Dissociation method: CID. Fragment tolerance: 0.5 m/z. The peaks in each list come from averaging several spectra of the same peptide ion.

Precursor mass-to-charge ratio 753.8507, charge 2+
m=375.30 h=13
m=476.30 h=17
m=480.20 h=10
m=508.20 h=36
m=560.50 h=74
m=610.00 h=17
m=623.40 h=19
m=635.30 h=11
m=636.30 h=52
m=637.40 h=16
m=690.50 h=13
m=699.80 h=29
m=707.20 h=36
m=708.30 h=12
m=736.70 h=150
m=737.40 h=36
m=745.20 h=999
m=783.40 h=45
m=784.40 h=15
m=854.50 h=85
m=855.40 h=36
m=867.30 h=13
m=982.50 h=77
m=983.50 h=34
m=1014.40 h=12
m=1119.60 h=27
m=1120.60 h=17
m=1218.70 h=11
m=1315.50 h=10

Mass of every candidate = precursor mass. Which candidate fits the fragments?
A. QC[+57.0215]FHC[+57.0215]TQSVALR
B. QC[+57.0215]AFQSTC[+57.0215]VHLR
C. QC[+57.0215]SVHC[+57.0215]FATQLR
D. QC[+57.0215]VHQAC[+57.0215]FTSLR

It's D: QC[+57.0215]VHQAC[+57.0215]FTSLR. For the b and y ions, the match counts are 2 for A, 4 for B, 2 for C and 10 for D.

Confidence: firm
Matched peaks: 375.30 [y3], 476.30 [y4], 508.20 [b4-NH3], 560.50 [y9++], 623.40 [y5], 635.30 [b5-H2O], 636.30 [b5-NH3], 637.40 [b5-NH3 iso1], 707.20 [b6-NH3], 708.30 [b6-NH3 iso1], 745.20 [prec-H2O++], 783.40 [y6], 784.40 [y6 iso1], 854.50 [y7], 855.40 [y7 iso1], 982.50 [y8], 983.50 [y8 iso1], 1014.40 [b8-NH3], 1119.60 [y9], 1120.60 [y9 iso1]